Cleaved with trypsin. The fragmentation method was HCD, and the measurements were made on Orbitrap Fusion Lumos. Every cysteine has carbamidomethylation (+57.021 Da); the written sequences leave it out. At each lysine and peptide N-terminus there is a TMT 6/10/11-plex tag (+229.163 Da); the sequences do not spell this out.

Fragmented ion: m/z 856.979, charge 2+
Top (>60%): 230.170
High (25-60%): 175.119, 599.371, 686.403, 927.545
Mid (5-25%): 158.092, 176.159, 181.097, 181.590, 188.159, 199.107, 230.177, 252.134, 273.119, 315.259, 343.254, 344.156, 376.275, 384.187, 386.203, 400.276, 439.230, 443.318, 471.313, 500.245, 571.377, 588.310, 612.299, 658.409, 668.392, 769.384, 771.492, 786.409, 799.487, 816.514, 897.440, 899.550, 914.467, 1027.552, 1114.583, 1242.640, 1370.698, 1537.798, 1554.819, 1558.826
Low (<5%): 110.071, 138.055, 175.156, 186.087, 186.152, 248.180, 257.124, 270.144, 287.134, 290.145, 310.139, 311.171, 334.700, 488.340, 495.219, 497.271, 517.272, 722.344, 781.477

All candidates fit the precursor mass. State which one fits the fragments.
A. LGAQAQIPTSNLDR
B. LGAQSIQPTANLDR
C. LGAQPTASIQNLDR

LGAQSIQPTANLDR, option B.

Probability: 99%
Fragment matches:
158.092,y1-NH3
175.119,y1
181.097,PT-H2O internal
186.087,AN internal
199.107,PT internal
230.170,intact tag
252.134,PTA-H2O internal
257.124,GAQ internal
270.144,PTA internal
273.119,y2-NH3
287.134,AQS internal
290.145,y2
315.259,a1
343.254,b1
344.156,GAQS internal
384.187,PTAN internal
386.203,y3-NH3
400.276,b2
443.318,a3
471.313,b3
497.271,PTANL internal
500.245,y4-NH3
517.272,y4
571.377,a4
588.310,y5
599.371,b4
612.299,PTANLD internal
658.409,a5
668.392,b5-H2O
686.403,b5
769.384,y7-NH3
771.492,a6
781.477,b6-H2O
786.409,y7
799.487,b6
897.440,y8-NH3
899.550,a7
914.467,y8
927.545,b7
1027.552,y9
1114.583,y10
1242.640,y11
1370.698,y13